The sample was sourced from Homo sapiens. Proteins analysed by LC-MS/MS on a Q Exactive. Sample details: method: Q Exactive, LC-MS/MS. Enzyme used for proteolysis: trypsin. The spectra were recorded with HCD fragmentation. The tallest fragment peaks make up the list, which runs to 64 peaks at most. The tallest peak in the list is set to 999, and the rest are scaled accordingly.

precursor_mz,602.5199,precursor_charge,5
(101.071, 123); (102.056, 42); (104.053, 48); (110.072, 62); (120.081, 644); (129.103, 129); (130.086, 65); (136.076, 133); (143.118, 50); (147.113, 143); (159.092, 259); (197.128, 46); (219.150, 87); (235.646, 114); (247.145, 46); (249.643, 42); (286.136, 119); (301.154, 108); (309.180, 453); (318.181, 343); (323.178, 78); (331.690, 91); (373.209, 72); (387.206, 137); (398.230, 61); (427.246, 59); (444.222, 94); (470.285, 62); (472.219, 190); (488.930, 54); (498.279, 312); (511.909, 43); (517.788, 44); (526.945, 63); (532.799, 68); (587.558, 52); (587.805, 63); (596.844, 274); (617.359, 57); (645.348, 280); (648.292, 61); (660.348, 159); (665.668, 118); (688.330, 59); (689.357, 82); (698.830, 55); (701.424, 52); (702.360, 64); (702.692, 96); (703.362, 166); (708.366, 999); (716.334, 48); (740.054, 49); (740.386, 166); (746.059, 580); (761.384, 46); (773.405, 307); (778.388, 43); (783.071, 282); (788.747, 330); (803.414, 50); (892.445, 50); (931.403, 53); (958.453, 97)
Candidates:
#1 AARQAFQIGSPWRTMDASERGRLLYK, 0.90
Theoretical neutral mass: 3007.5563 Da
Precursor error: +2.3 ppm
Cleavages seen: 9 of 25
From protein: Aldehyde dehydrogenase 1A1 (ALDH1A1, P00352)
Residues: 66-91
Stretches of unproven order: A1-Q4, P11-D16, A17-Y25
Annotation: 708.37 = y18+++; 120.08 = immonium F; 746.06 = y19+++; 788.75 = y20+++; 498.28 = b5+; 773.41 = b7+; 645.35 = b6+; 596.84 = y10++; 159.09 = immonium W; 660.35 = y16+++; 147.11 = y1+; 387.21 = b7++; 136.08 = immonium Y; 129.10 = y1-H2O+; 101.07 = immonium Q; 444.22 = int ASER; 689.36 = y17+++; 323.18 = b6++; 130.09 = y1-NH3+; 470.29 = a5+; 398.23 = y10+++; 427.25 = b4+; 104.05 = immonium M; 249.64 = b5++; 102.06 = immonium E